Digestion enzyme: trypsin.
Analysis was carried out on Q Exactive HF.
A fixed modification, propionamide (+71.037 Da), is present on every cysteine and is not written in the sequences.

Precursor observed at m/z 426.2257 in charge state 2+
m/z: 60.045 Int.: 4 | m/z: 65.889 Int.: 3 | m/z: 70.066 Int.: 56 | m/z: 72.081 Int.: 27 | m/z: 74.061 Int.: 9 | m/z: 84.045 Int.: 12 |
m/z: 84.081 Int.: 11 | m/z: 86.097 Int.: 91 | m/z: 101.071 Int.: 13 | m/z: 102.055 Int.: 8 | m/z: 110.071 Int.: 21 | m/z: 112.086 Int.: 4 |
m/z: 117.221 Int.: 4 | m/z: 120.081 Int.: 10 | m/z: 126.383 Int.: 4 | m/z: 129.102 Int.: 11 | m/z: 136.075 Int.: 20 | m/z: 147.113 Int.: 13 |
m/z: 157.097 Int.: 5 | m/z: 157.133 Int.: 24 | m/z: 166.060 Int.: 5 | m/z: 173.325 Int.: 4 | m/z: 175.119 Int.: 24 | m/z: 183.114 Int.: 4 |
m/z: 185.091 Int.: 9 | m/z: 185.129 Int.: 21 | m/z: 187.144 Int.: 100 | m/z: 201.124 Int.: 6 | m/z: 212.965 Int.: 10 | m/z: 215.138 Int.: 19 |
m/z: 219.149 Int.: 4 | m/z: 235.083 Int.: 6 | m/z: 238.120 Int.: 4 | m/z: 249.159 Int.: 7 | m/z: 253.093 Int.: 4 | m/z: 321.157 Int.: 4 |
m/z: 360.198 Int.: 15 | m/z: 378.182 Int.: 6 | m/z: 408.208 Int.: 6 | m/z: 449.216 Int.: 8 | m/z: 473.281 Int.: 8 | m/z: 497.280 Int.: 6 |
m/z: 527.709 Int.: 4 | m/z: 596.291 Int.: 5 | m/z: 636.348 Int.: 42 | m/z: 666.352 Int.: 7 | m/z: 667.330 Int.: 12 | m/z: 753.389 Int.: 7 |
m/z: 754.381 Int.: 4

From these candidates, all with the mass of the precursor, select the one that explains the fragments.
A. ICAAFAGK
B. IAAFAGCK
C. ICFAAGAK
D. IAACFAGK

B, sequence IAAFAGCK. Matched b and y fragment ions: 1 for A, 7 for B, 1 for C and 4 for D.

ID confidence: firm
Explained peaks:
- 84.081: K-17 immonium
- 86.097: L/I immonium
- 120.081: F immonium
- 129.102: y1-18
- 147.113: y1
- 157.133: a2
- 185.129: b2
- 321.157: y2
- 378.182: y3
- 449.216: y4
- 596.291: y5
- 667.330: y6